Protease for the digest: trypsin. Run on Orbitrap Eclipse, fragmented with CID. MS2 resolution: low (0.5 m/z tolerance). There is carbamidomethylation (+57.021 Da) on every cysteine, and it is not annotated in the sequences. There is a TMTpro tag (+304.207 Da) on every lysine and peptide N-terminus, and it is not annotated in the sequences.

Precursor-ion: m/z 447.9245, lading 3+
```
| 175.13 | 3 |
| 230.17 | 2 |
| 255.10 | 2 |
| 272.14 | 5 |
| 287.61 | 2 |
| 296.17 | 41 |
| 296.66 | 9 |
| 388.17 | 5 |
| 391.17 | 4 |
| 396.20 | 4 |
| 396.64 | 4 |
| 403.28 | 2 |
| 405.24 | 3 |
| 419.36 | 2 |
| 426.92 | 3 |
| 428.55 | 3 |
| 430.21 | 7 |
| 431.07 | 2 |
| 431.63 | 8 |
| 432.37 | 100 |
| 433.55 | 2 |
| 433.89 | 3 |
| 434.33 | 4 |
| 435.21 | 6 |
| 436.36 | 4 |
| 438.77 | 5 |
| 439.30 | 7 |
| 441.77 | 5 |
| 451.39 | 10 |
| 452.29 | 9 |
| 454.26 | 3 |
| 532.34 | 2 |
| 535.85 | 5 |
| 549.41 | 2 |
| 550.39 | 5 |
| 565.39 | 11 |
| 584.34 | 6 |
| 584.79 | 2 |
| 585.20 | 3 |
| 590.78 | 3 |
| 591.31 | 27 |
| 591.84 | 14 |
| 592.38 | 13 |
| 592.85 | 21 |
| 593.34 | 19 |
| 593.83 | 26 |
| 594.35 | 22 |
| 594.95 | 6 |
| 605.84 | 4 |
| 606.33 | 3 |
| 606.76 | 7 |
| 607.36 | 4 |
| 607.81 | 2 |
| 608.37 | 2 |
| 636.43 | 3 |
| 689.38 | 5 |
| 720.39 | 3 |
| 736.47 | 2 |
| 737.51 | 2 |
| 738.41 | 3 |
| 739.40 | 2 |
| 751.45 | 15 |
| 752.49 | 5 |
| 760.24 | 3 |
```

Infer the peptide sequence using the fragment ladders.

The precursor is at m/z 447.9245, its charge is 3+, and its neutral mass is 1340.752 Da.

y ladder from the C-terminus, baseline water + proton = 19.018:
y1 175.13: +156.11 = R
y2 272.14: +97.01 = P
y3 435.21: +163.07 = Y
y4 591.31: +156.10 = R
Going from the last y ion to the whole peptide (MH+): 750.45 = a gap of unknown composition

b ladder, starting at 1.007 for a proton, read from the N-terminus:
b2 565.39: +564.38 = possibly E + M, or F + L/I, or L/I + M(+15.99), or P + Y, after taking off the terminal +304.21
b3 636.43: +71.04 = A
b4 751.45: +115.02 = D

These singly charged ions give only part of the sequence: [gap 564.38]ADRYPR.

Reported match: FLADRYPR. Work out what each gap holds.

564.38 = (tmtpro)-FL (calculated 564.360)
Peptide mass: 1340.753 Da (calculated).

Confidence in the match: very high
Marked peaks: y4 2+ 296.17, y4 591.31, b4 751.45, b2 565.39, y3 435.21, b7 2+ 584.34, b4 isotope 752.49, b6 2+ 535.85, y2 272.14, y1 175.13, b3 636.43